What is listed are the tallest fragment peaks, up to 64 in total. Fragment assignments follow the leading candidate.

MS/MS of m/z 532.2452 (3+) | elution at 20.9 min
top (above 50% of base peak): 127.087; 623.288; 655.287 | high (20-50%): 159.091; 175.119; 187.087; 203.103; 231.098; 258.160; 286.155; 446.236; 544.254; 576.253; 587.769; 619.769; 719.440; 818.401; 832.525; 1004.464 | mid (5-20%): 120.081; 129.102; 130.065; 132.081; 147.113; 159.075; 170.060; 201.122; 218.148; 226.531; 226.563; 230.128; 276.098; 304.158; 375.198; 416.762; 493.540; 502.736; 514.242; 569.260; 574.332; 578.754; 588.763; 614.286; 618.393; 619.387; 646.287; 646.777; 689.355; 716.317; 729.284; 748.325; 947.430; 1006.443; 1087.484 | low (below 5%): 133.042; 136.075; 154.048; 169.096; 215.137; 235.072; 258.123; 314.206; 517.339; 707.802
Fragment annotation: 175.119: y1 +R | 304.158: y2 +E | 375.198: y3 +A | 446.236: y4 +A | 574.332: y5 +K | 689.355: y6 +D | 818.401: y7 +E | 1004.464: y9 +GE | 502.736: y9++ | 576.253: y10++ +M(+15.99) | 619.769: y11++ +S | 655.287: y12++ +A | 748.325: y13++ +W | 286.155: b2 +VW | 646.287: b12++ | 544.254: y10-CH4SO++ | 587.769: y11-CH4SO++ | 623.288: y12-CH4SO++ | 646.777: y12-NH3++ | 258.160: a2 | 159.075: AS internal | 230.128: WA-CO internal | 235.072: SM(+15.99) internal | 258.123: WA internal | 159.091: immonium W
Proposed peptide: VWASM(+15.99)GEEDKAAER
Estimated probability: 99%
Elemental formula: C66H103N19O25S
Monoisotopic mass: 1593.7093 Da
Species: Fervidobacterium changbaicum
Termini: one end was not made by the enzyme

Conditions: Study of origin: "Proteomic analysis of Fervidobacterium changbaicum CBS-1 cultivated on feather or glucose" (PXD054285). Biological source: Fervidobacterium changbaicum. Bead-beating protein extraction, short SDS-PAGE migration, single band excision, cysteine alkylation, trypsin digestion; Exploris 480 data-dependent acquisition, label-free spectral counting. Sample details: strain: CBS-1; genome: CP026721. Digestion enzyme: trypsin. What were the spectra measured on? Orbitrap Exploris 480.